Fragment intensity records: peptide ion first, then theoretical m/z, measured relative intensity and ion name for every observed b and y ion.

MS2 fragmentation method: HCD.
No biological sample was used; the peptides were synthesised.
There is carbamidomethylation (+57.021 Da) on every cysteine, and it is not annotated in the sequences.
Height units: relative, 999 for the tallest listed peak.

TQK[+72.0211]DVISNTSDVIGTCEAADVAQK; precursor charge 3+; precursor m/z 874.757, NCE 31
138.089 6 y2++
147.113 297 y1+
223.142 4 y4++
230.114 346 b2+
275.171 122 y2+
346.208 304 y3+
379.208 49 b6++
416.214 23 y8++
422.724 5 b7++
430.230 145 b3+
445.277 190 y4+
479.746 8 b8++
530.269 116 b9++
545.257 182 b4+
546.753 16 y10++
560.304 191 y5+
573.786 14 b10++
575.264 242 y11++
631.341 237 y6+
631.806 16 y12++
644.325 260 b5+
702.378 245 y7+
738.854 14 y14++
757.409 300 b6+
831.421 235 y8+
832.893 7 y16++
844.441 120 b7+
958.484 29 b8+
960.946 4 b17++
1059.532 8 b9+
1092.499 25 y10+
1149.521 999 y11+
1360.659 45 b12+
1631.812 8 b15+

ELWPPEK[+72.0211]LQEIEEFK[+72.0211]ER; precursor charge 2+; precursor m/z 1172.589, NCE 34
175.119 999 y1+
243.134 280 b2+
504.278 229 y3+
651.346 333 y4+
780.389 178 y5+
909.431 163 y6+
958.486 863 y14++
1022.515 245 y7+
1151.558 352 y8+
1279.616 223 y9+
1392.701 358 y10+

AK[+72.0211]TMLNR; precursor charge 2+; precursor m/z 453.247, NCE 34
175.119 156 y1+
272.160 119 b2+
289.162 44 y2+
373.208 43 b3+
402.246 102 y3+
417.729 28 y6++
533.286 225 y4+
634.334 999 y5+
834.450 36 y6+

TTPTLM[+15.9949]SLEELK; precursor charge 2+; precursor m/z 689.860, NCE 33
147.113 244 y1+
203.103 198 b2+
260.197 232 y2+
300.155 29 b3+
389.239 73 y3+
489.762 45 y8++
518.282 101 y4+
540.286 13 y9++
588.813 999 y10++
631.366 91 y5+
639.336 17 y11++
718.398 282 y6+
865.434 295 y7+
978.518 325 y8+
990.481 46 b9+
1079.565 299 y9+
1176.618 409 y10+

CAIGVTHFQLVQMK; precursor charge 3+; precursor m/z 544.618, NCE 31
147.113 999 y1+
203.610 34 y3++
232.075 904 b2+
278.153 568 y2+
345.159 223 b3+
373.715 55 y6++
406.212 260 y3+
501.249 34 b5+
505.280 77 y4+
515.779 635 y8++
566.303 435 y9++
613.821 67 b11++
615.837 40 y10++
618.364 158 y5+
644.348 736 y11++
700.890 477 y12++
736.408 134 y13++
739.356 39 b7+
746.423 101 y6+
893.491 472 y7+
1030.550 197 y8+
1127.567 9 b10+
1131.598 49 y9+
1230.666 15 y10+
1354.694 21 b12+

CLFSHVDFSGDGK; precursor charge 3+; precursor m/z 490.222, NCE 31
147.113 414 y1+
204.134 999 y2+
232.111 44 y5++
274.122 310 b2+
319.161 86 y3+
323.144 65 b5++
363.159 121 y7++
376.183 215 y4+
412.693 15 y8++
421.190 106 b3+
430.192 55 b7++
463.215 275 y5+
481.222 497 y9++
503.726 17 b8++
508.222 38 b4+
524.738 366 y10++
598.273 853 y11++
610.283 254 y6+
645.281 104 b5+
654.815 186 y12++
725.310 873 y7+
744.350 11 b6+
824.378 333 y8+
859.377 35 b7+
961.437 57 y9+
1006.445 14 b8+
1048.469 40 y10+

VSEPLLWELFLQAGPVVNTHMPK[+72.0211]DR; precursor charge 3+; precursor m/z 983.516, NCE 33
175.119 180 y1+
187.108 75 b2+
290.146 46 y2+
316.150 48 b3+
413.203 62 b4+
428.211 14 y6++
478.735 12 y7++
490.262 39 y3+
526.287 75 b5+
535.756 43 y8++
585.290 72 y9++
587.315 999 y4+
634.824 12 y10++
683.351 137 y11++
711.862 323 y12++
718.355 349 y5+
747.380 237 y13++
811.409 107 y14++
825.451 46 b7+
855.414 275 y6+
867.951 199 y15++
941.486 209 y16++
954.493 41 b8+
956.462 199 y7+
998.028 174 y17++
1062.549 175 y18++
1067.577 38 b9+
1070.505 490 y8+
1155.589 244 y19++
1169.573 270 y9+
1212.131 78 y20++
1214.646 14 b10+
1268.642 77 y10+
1268.673 77 y21++
1317.199 35 y22++
1365.694 394 y11+
1422.716 683 y12+
1493.753 463 y13+
1621.812 198 y14+
1734.896 106 y15+
1881.964 40 y16+

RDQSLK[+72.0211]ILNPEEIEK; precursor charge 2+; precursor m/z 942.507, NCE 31
147.113 430 y1+
272.135 85 b2+
276.155 182 y2+
389.239 212 y3+
400.194 51 b3+
513.801 136 b8++
518.282 201 y4+
600.310 74 b5+
647.325 37 y5+
742.914 42 y12++
744.377 340 y6+
748.391 59 b12++
858.420 148 y7+
864.457 11 y14++
913.510 110 b7+
1026.594 358 b8+
1084.589 37 y9+
1140.637 999 b9+
1284.705 12 y10+
1366.733 86 b11+
1484.821 25 y12+
1495.775 248 b12+
1608.859 94 b13+
1612.879 74 y13+
1727.906 9 y14+
1737.902 10 b14+

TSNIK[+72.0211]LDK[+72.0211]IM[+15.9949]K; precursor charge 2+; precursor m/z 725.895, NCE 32
147.113 603 y1+
189.087 281 b2+
294.148 407 y2+
303.130 752 b3+
407.232 208 y3+
416.214 447 b4+
518.291 152 y7++
574.833 74 y8++
579.324 115 b9++
607.348 205 y4+
616.330 253 b5+
675.371 12 y10++
722.375 615 y5+
729.414 50 b6+
835.459 838 y6+
1035.575 999 y7+
1044.557 18 b8+
1148.660 75 y8+
1262.702 89 y9+

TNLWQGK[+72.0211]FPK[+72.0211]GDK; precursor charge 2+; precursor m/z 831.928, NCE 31
147.113 155 y1+
216.098 999 b2+
319.161 230 y3+
329.182 655 b3+
482.261 40 y7++
515.261 144 b4+
519.277 156 y4+
574.801 132 y9++
616.330 570 y5+
667.841 15 y10++
763.398 217 y6+
781.404 20 y12++
900.457 54 b7+
963.515 69 y7+
1020.536 358 y8+
1148.595 120 y9+
1334.674 190 y10+
1561.801 10 y12+

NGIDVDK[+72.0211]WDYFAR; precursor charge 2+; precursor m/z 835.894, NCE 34
175.119 999 y1+
246.156 47 y2+
393.224 36 y3+
556.288 140 y4+
671.315 55 y5+
857.394 118 y6+
1057.510 133 y7+
1172.537 166 y8+
1278.564 280 b10+
1386.632 111 y10+